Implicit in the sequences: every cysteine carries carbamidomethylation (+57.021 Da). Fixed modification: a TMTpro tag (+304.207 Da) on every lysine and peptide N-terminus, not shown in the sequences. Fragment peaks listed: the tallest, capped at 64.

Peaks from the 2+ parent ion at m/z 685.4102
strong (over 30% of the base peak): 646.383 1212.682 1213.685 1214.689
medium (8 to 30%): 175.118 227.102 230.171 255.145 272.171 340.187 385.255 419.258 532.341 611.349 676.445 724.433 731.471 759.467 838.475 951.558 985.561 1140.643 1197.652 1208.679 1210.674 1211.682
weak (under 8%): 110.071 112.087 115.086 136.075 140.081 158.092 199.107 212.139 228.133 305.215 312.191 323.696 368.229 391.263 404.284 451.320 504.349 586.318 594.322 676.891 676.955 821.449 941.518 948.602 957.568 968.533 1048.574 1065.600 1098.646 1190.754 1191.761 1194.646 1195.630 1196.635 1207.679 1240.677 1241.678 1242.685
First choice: NINLPEIPR
Posterior probability: 99%
Molecular formula: C55[13C]7H105N15[15N]2O17; Mass error: +0.6 ppm; Bonds covered: 7 of 8; Residues whose order the peaks leave open: P5-E6
Matched peaks: 175.118: y1; 272.171: y2; 385.255: y3; 611.349: y5; 724.433: y6; 838.475: y7; 951.558: y8; 419.258: b1; 532.341: b2; 646.383: b3; 759.467: b4; 985.561: b6; 1098.646: b7; 158.092: y1-NH3; 255.145: y2-NH3; 368.229: y3-NH3; 594.322: y5-NH3; 821.449: y7-NH3; 968.533: b6-NH3; 391.263: a1; 504.349: a2; 731.471: a4; 957.568: a6; 676.891: p-NH3++; 340.187: internal LPE; 112.087: imm(R-NH3); 305.215: cleaved tag

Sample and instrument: The sample was taken from Homo sapiens. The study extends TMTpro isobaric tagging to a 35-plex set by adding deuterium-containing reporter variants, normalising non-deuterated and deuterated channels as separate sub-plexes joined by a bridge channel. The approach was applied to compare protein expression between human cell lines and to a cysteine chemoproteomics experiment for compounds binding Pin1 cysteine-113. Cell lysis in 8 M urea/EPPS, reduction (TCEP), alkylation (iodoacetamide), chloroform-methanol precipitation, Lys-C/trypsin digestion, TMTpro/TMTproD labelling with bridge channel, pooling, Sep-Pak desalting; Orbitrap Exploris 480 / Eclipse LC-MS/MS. Conditions of this sample: material: cells. Protease used: trypsin. Tandem mass spectra were obtained by HCD.